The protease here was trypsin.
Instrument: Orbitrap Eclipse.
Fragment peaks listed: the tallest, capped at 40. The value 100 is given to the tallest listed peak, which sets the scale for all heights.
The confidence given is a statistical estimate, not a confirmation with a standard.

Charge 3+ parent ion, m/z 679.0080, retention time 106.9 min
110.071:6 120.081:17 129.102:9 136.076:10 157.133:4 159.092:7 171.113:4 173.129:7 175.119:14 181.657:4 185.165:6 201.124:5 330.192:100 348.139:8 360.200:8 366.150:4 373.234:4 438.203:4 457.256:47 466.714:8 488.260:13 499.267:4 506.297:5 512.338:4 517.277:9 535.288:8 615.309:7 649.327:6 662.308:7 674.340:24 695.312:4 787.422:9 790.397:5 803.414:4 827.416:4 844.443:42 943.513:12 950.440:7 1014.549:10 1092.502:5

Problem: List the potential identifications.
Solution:
* MSFITDPTGAAVGLWQANR | 99%

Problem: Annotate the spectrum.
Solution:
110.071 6 unassigned
120.081 17 imm F
129.102 9 unassigned
136.076 10 unassigned
157.133 4 unassigned
159.092 7 imm W
171.113 4 AV internal
173.129 7 unassigned
175.119 14 y1
181.657 4 unassigned
185.165 6 unassigned
201.124 5 unassigned
330.192 100 unassigned
348.139 8 b3-H2O
360.200 8 y3
366.150 4 b3
373.234 4 unassigned
438.203 4 unassigned
457.256 47 unassigned
466.714 8 unassigned
488.260 13 y4
499.267 4 y9-NH3(2+)
506.297 5 unassigned
512.338 4 unassigned
517.277 9 unassigned
535.288 8 unassigned
615.309 7 unassigned
649.327 6 unassigned
662.308 7 unassigned
674.340 24 y5
695.312 4 b6
787.422 9 y6
790.397 5 unassigned
803.414 4 unassigned
827.416 4 y7-NH3
844.443 42 y7
943.513 12 y8
950.440 7 b9
1014.549 10 y9
1092.502 5 b11

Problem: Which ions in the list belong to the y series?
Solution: y1, y3, y4, y5, y6, y7, y8 and y9.

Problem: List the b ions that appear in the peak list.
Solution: b3, b6, b9 and b11.

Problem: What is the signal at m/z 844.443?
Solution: Ion: y7. m/z: 844.443. Corresponds to the last 7 residues (GLWQANR), charge 1+.

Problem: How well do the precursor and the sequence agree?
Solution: We calculate m/z 679.0070, so the error is +1.4 ppm.